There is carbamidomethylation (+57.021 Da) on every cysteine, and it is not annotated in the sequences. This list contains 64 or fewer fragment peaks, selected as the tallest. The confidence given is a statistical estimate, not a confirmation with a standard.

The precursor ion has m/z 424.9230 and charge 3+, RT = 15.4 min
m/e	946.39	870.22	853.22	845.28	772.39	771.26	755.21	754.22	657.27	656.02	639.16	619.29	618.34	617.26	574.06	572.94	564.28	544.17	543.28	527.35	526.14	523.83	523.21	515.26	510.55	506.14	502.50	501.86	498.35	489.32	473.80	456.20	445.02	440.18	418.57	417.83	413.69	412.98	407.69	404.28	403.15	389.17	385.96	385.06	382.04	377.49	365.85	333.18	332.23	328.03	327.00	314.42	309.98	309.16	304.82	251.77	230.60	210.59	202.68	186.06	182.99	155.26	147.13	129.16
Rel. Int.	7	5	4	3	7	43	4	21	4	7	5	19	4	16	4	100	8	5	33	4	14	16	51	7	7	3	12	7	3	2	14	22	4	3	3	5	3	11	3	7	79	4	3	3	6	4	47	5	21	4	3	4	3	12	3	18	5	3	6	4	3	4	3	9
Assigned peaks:
| m/z | ion |
|---|---|
| 147.13 | y1 |
| 332.23 | y3 |
| 403.15 | y4 |
| 502.50 | y5 |
| 251.77 | y5 2+ |
| 617.26 | y6 |
| 365.85 | y7 2+ |
| 845.28 | y8 |
| 946.39 | y9 |
| 473.80 | y9 2+ |
| 523.21 | y10 2+ |
| 572.94 | y11 2+ |
| 327.00 | b3 |
| 543.28 | b5 |
| 771.26 | b7 |
| 526.14 | b5-NH3 |
| 754.22 | b7-NH3 |
| 309.16 | y6 2+ or b3-H2O |
| 404.28 | y4 M+1 |
| 544.17 | b5 M+1 |
| 618.34 | y6 M+1 |
| 755.21 | b7-NH3 M+1 |
| 772.39 | b7 M+1 |
Interpretation: KVVTDLDVAGKK, 99%
Mods: none
Elemental formula: C56H101N15O18
Precursor error: +1.8 ppm
Share of listed intensity explained: 69%
Organism: Trichococcus patagoniensis
Precursor neutral mass: 1271.747 Da

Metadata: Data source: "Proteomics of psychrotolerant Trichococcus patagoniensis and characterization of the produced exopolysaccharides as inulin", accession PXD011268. Sample source (organism): Trichococcus patagoniensis. Sample details: strain: DSM 18806T; material: cells; treatment: growth at 30 °C; extract: French press lysate, in-gel tryptic digest; fraction: gel slice b. The proteins underwent trypsin digestion. Measured on LTQ Orbitrap (CID). Fragments were measured at unit resolution, so match them within 0.5 m/z.